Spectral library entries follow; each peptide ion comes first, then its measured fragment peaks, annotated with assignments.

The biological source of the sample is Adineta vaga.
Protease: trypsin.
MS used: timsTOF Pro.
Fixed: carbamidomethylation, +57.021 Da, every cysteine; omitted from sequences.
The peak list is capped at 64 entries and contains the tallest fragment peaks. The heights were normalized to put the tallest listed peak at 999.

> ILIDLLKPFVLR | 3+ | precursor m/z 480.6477
227.175 22 b2
242.187 20 internal-LK
245.128 24 internal-PF
288.202 42 y2
306.825 17
307.169 19
342.201 93 internal-LID
344.195 147 internal-PFV
346.562 19
347.215 36
372.239 37
380.249 51 y6²⁺
416.844 17
451.191 37
457.282 41 internal-PFVL
458.285 70
473.299 17
475.310 59
487.221 24
489.384 13
494.336 30
534.341 105 y4
540.380 34
549.349 31
550.852 18 y9²⁺
551.352 27
569.368 15
585.369 44
591.373 18
603.385 27
607.384 31 y10²⁺
607.886 75
614.358 24 y5-NH3
615.389 28
630.726 16
631.344 14
631.394 999 y5
631.556 14
632.573 21
641.356 13
665.431 17
725.434 29
727.436 13
741.469 16
742.451 30 y6-NH3
759.472 39
759.495 327 y6
761.482 61
813.498 11
872.571 106 y7
875.591 22
985.663 39 y8
987.661 20
1083.644 16 y9-NH3
1100.615 14
1100.683 98 y9
1107.417 13
Match confidence: 99%

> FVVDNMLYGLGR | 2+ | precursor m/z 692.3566
219.151 198 a2
247.144 98 b2
282.175 61
346.208 74 b3
402.246 287 y4
438.246 67
460.186 120 internal-VDNM
461.241 122 b4
488.176 58
522.776 79
522.793 172
530.258 133
547.286 102 a5
558.255 61 b5-NH3
565.309 484 y5
575.281 68 b5
580.814 56
590.228 84
607.309 153
609.356 76
617.333 66
626.305 58
630.311 63
664.329 330
678.395 702 y6
678.418 61
679.338 117
683.347 61 precursor-H2O²⁺
684.337 104
695.343 127
705.323 126
706.318 84 b6
711.321 59
736.320 58
763.392 182
765.366 106
774.385 82
808.431 407
812.377 59
812.410 55
872.448 275
876.482 254
881.455 69
923.478 437 y8
936.482 87
947.509 106
1021.482 60 b9-H2O
1038.502 789 y9
1041.612 66
1043.519 102
1044.577 399
1049.474 67
1137.573 999 y10
1154.571 70
1157.656 108
1384.681 468
1611.734 85
2078.014 331
2318.262 74
2770.445 117
3405.517 57
3464.064 128
4839.702 63
5000.000 181
Match confidence: 99%

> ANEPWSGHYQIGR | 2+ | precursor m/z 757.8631
284.139 17
315.128 47 b3
473.278 16 y4
478.711 11
482.206 12
492.764 11
513.196 12
513.775 10
531.208 11
534.289 12
552.274 35 y9²⁺
598.263 21 b5
600.775 15
601.320 15
611.297 46
611.811 12
636.344 68 y5
668.277 12 b6-NH3
686.298 13
700.825 11
712.403 13
749.397 16
749.890 17
750.363 15
771.392 11
773.405 23 y6
828.379 11
830.431 45 y7
831.433 49
864.408 14
917.457 97 y8
983.521 11
1042.419 10
1042.455 14 b9
1069.536 12
1085.517 11 y9-H2O
1086.508 22 y9-NH3
1103.548 17 y9
1200.589 97 y10
1200.594 396
1222.577 84
1311.629 105 y11-H2O
1329.643 52 y11
1416.713 19
1454.639 42
1479.692 27
1496.685 92
1514.718 999 precursor
1515.794 132
2037.012 17
2886.371 25
2959.573 22
3032.210 16
5000.000 30
Match confidence: 99%